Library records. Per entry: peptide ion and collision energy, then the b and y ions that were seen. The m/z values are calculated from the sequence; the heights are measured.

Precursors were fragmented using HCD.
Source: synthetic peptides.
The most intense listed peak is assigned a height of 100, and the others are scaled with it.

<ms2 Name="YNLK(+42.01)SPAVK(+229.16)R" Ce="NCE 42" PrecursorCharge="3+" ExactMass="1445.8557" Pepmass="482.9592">
<mz_values>175.1190 266.6920 278.1135 316.2263 351.7448 391.1976 400.2712 443.7872 528.8400 532.3768 585.3820 631.4453 642.4035 702.4824 799.5352 886.5671 1056.6727</mz_values>
<intensity_values>51.0 2.0 49.0 5.0 5.0 4.0 66.0 100.0 74.0 4.0 51.0 3.0 27.0 3.0 22.0 18.0 6.0</intensity_values>
<ion>"y1" "y2^2" "b2" "y3^2" "y4^2" "b3" "y5^2" "y6^2" "y7^2" "y2" "y8^2" "y3" "y9^2" "y4" "y5" "y6" "y7"</ion>
</ms2>

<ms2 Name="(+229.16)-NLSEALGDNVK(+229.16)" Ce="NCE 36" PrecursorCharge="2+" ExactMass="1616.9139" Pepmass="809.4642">
<mz_values>344.2131 376.2757 457.2972 475.3441 544.3292 589.3871 673.3718 704.4140 744.4089 761.4355 857.4930 874.5195 914.5145 945.5566 1029.5414 1074.5992 1143.5844 1161.6312 1242.6527 1274.7153</mz_values>
<intensity_values>80.0 84.0 47.0 24.0 31.0 100.0 64.0 16.0 73.0 61.0 42.0 35.0 14.0 38.0 66.0 18.0 31.0 38.0 18.0 19.0</intensity_values>
<ion>"b1" "y1" "b2" "y2" "b3" "y3" "b4" "y4" "b5" "y5" "b6" "y6" "b7" "y7" "b8" "y8" "b9" "y9" "b10" "y10"</ion>
</ms2>

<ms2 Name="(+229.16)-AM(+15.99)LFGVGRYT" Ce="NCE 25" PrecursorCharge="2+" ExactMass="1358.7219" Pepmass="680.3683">
<mz_values>283.1288 301.2073 448.2427 496.2514 539.3074 561.3268 620.8391 708.3952 765.4167 799.4097 864.4851 912.4938 1059.5292</mz_values>
<intensity_values>27.0 52.0 20.0 12.0 100.0 12.0 74.0 25.0 19.0 17.0 19.0 13.0 10.0</intensity_values>
<ion>"y2" "b1" "b2" "y4" "b8^2" "b3" "b9^2" "b4" "b5" "y7" "b6" "y8" "y9"</ion>
</ms2>

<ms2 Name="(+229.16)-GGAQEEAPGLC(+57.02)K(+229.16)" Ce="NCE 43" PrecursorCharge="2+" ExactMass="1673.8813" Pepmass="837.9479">
<mz_values>287.1917 344.2131 376.2757 415.2502 536.3064 543.3088 649.3904 672.3514 706.4119 801.3940 803.4647 872.4312 874.5018 969.4839 1003.5444 1026.5054 1132.5870</mz_values>
<intensity_values>30.0 39.0 44.0 55.0 46.0 61.0 12.0 82.0 15.0 100.0 89.0 34.0 18.0 3.0 4.0 8.0 3.0</intensity_values>
<ion>"b1" "b2" "y1" "b3" "y2" "b4" "y3" "b5" "y4" "b6" "y5" "b7" "y6" "b8" "y7" "b9" "y8"</ion>
</ms2>

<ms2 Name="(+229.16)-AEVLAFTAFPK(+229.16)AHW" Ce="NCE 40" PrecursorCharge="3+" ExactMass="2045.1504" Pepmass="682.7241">
<mz_values>205.0972 301.2073 342.1561 413.1932 430.2499 434.2556 507.7898 529.3184 642.4024 713.4395 770.4510 817.4895 860.5079 867.5038 961.5556 1014.5723 1032.5928 1085.6094 1179.6611 1186.6571</mz_values>
<intensity_values>2.0 6.0 15.0 3.0 29.0 9.0 4.0 60.0 79.0 100.0 7.0 7.0 21.0 36.0 11.0 13.0 4.0 3.0 2.0 3.0</intensity_values>
<ion>"y1" "b1" "y2" "y3" "b2" "y5^2" "y6^2" "b3" "b4" "b5" "y4" "b11^2" "b6" "y5" "b7" "y6" "b8" "y7" "b9" "y8"</ion>
</ms2>

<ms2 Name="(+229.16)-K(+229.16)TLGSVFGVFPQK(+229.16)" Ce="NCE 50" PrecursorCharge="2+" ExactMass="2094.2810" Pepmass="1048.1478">
<mz_values>376.2757 504.3343 522.8445 587.4281 596.3787 601.3871 624.8895 688.4758 748.4555 801.5599 858.5813 945.6133 1044.6818 1191.7501 1248.7716</mz_values>
<intensity_values>69.0 23.0 14.0 100.0 6.0 53.0 4.0 40.0 8.0 22.0 34.0 52.0 17.0 10.0 14.0</intensity_values>
<ion>"y1" "y2" "b6^2" "b1" "b7^2" "y3" "b8^2" "b2" "y4" "b3" "b4" "b5" "b6" "b7" "b8"</ion>
</ms2>

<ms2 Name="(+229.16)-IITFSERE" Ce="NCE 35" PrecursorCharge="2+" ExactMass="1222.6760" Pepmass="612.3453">
<mz_values>148.0604 304.1616 343.2543 433.2041 456.3383 520.2361 538.8187 557.3860 667.3046 704.4544 768.3522 791.4865 881.4363 920.5291</mz_values>
<intensity_values>23.0 66.0 100.0 8.0 49.0 6.0 52.0 60.0 15.0 38.0 43.0 42.0 91.0 41.0</intensity_values>
<ion>"y1" "y2" "b1" "y3" "b2" "y4" "b7^2" "b3" "y5" "b4" "y6" "b5" "y7" "b6"</ion>
</ms2>

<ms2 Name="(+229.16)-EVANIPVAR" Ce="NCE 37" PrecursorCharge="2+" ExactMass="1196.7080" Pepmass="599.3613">
<mz_values>175.1190 246.1561 345.2245 359.2128 442.2773 458.2812 529.3184 555.3613 643.3613 669.4042 740.4413 756.4453 839.5098 853.4981 952.5665 1023.6036</mz_values>
<intensity_values>51.0 6.0 1.0 39.0 26.0 20.0 25.0 7.0 100.0 7.0 18.0 52.0 27.0 2.0 5.0 6.0</intensity_values>
<ion>"y1" "y2" "y3" "b1" "y4" "b2" "b3" "y5" "b4" "y6" "y7" "b5" "y8" "b6" "b7" "b8"</ion>
</ms2>

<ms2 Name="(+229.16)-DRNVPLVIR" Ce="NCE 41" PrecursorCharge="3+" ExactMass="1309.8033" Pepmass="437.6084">
<mz_values>175.1190 251.1528 288.2030 299.2078 308.1742 345.1971 357.7084 387.2714 406.2348 462.7769 483.8140 500.3555 501.2982 512.3110 597.4083 615.3412 696.4767 714.4096 810.5196</mz_values>
<intensity_values>100.0 46.0 13.0 3.0 33.0 24.0 26.0 23.0 38.0 27.0 6.0 23.0 2.0 5.0 44.0 4.0 4.0 3.0 3.0</intensity_values>
<ion>"y1" "b2^2" "y2" "y5^2" "b3^2" "b1" "b4^2" "y3" "b5^2" "b6^2" "y8^2" "y4" "b2" "b7^2" "y5" "b3" "y6" "b4" "y7"</ion>
</ms2>